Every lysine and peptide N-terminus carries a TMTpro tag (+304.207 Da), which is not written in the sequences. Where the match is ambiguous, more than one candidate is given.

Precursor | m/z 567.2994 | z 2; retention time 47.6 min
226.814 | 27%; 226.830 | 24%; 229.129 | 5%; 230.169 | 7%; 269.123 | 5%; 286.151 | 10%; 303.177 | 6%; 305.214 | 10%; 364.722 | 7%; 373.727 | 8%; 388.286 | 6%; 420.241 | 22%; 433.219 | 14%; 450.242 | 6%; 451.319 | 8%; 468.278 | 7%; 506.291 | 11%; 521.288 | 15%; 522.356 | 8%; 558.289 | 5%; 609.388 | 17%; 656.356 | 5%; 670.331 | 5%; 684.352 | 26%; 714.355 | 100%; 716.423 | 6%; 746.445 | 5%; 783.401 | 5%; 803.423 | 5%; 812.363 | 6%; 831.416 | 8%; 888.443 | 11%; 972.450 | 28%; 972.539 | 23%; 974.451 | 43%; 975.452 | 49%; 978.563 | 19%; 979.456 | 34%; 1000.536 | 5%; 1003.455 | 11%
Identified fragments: 303.177 [y3 +GAR]; 450.242 [y4 +F]; 714.355 [y6 +TY]; 420.241 [b1 +D]; 521.288 [b2 +T]; 684.352 [b3 +Y]; 831.416 [b4 +F]; 888.443 [b5 +G]; 229.129 [y2-NH3]; 286.151 [y3-NH3]; 433.219 [y4-NH3]; 656.356 [a3]; 803.423 [a4]; 558.289 [p-H2O++]; 305.214 [tag ion]
Peptide candidates:
1. DTYFGAR (probable)
PTMs: only the fixed ones
Formula: C45[13C]7H77N11[15N]2O15
Precursor error: +0.4 ppm
Matched intensity: 40%
Cleavages seen: 5 of 6
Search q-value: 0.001
Species: Bdellovibrio bacteriovorus
Neutral mass: 1132.584 Da
Order taken from the database: A6-R7

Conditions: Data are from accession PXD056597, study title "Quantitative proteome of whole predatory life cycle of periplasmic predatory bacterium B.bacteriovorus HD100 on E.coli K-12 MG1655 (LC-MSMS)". Source species: Bdellovibrio bacteriovorus HD100. Conditions of this sample: strain: HD100 and K-12 MG1655; material: cell pellet; genotype: wild type; medium: Ca/HEPES buffer. Cleavage enzyme: trypsin. Note that the instrument was Orbitrap Fusion Lumos.